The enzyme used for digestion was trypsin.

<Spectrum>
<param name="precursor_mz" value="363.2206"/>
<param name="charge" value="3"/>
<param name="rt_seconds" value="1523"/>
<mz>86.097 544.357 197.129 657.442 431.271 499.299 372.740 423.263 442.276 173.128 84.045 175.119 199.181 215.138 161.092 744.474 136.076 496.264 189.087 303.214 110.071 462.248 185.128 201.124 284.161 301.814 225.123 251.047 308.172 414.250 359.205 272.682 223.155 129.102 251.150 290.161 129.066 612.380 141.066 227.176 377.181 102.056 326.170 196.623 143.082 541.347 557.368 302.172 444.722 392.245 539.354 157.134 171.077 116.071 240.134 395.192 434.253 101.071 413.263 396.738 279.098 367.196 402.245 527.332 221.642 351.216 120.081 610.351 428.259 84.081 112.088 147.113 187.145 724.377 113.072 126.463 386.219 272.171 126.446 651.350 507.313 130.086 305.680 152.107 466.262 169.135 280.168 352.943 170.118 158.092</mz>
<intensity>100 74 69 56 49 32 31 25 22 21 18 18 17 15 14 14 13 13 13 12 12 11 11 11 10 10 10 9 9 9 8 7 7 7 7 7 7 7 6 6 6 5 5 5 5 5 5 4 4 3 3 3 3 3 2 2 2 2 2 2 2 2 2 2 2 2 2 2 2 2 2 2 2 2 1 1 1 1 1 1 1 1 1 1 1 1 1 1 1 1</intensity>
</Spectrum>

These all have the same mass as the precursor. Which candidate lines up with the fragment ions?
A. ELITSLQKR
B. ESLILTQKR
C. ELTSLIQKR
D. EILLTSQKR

Answer C: ELTSLIQKR. The b and y ions that match come to 6 for A, 3 for B, 9 for C and 4 for D.

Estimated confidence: 99%
Peak annotations:
ion	m/z
immonium L/I	86.097
y4	544.357
y5	657.442
y3	431.271
y6 2+	372.740
y7 2+	423.263
internal SL-CO	173.128
immonium E-H2O	84.045
y1	175.119
internal LI-CO	199.181
a2	215.138
internal TS-CO	161.092
y6	744.474
internal TS	189.087
y2	303.214
internal SL	201.124
internal LTS-H2O	284.161
b2-H2O	225.123
y3-NH3	414.250
y4 2+	272.682
internal LI	227.176
a1	102.056
b3-H2O	326.170
internal LTS	302.172
internal TS-H2O	171.077
immonium Q	101.071
y3-H2O	413.263
y4-NH3	527.332
immonium K-NH3	84.081
immonium R-NH3	112.088
y1-NH3	158.092
Likely also present: HIGPGVYDIHSPR [z=4] - b2 251.150, y2 272.171, b3 308.172, y3 359.205, b5 462.248, y4 496.264, b7 724.377